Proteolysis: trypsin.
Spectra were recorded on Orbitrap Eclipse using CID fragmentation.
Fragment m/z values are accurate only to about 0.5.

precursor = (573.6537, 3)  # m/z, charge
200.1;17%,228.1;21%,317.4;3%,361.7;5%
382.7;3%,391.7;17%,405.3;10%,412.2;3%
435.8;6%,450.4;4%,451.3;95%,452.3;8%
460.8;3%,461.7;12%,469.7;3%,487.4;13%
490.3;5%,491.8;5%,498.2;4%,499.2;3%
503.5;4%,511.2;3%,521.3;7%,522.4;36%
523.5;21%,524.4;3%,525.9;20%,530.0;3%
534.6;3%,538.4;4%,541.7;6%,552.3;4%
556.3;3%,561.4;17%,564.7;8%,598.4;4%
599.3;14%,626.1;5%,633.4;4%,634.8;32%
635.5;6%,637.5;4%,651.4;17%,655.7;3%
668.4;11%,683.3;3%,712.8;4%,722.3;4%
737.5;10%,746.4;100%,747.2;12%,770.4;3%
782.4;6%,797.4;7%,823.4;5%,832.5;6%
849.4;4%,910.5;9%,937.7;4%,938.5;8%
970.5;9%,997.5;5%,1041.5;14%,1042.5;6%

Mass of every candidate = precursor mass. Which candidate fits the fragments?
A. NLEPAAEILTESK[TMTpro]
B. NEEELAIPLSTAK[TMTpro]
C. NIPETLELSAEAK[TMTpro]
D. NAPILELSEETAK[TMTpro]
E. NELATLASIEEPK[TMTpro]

It's C: NIPETLELSAEAK[TMTpro].

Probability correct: 0.99
Marked peaks: a2 200.1 | b2 228.1 | y4++ 361.7 | y5++ 405.3 | y1 451.3 | y1 M+1 452.3 | y6++ 461.7 | y2 522.4 | b10-H2O++ 525.9 | b11++ 599.3 | b12++ 634.8 | y3 651.4 | b6 668.4 | y4 722.3 | y11-H2O++ 737.5 | y11++ 746.4 | b7 797.4 | b8 910.5 | b9 997.5